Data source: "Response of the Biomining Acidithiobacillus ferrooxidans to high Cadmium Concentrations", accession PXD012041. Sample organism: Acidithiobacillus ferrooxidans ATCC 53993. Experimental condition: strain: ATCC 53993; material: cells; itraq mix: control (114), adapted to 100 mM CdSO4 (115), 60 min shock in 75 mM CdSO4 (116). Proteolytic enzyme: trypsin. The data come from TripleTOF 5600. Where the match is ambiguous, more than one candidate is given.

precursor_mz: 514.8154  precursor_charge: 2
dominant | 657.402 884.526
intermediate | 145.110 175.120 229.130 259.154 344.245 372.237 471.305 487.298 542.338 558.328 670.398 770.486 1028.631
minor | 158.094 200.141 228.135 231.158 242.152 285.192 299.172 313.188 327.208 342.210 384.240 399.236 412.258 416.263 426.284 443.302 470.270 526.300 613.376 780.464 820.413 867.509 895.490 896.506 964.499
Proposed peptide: [iTRAQ4plex]-NIVAAGLAR, high, 99%
Modifications: an iTRAQ 4-plex tag on the N-terminus
Molecular formula: C42[13C]3H81N14[15N]O12
Monoisotopic mass: 1027.6260 Da
Error: -9.5 ppm
Species: Acidithiobacillus ferrooxidans
Observed mass: 1027.616 Da
Stretches of unproven order: L7-A8
Fragment assignments: tag ion = 145.110, y1-NH3+ = 158.094, y1+ = 175.120, y2-NH3+ = 229.130, a1+ = 231.158, b1+ = 259.154, int(VAAG) = 299.172, int(AAGL) = 313.188, y3-NH3+ = 342.210, a2+ = 344.245, b2+ = 372.237, y4-NH3+ = 399.236, y4+ = 416.263, a3+ = 443.302, y5-NH3+ = 470.270, b3+ = 471.305, y5+ = 487.298, b4+ = 542.338, y6+ = 558.328, b5+ = 613.376, y7+ = 657.402, b6+ = 670.398, y8+ = 770.486, p+ = 1028.631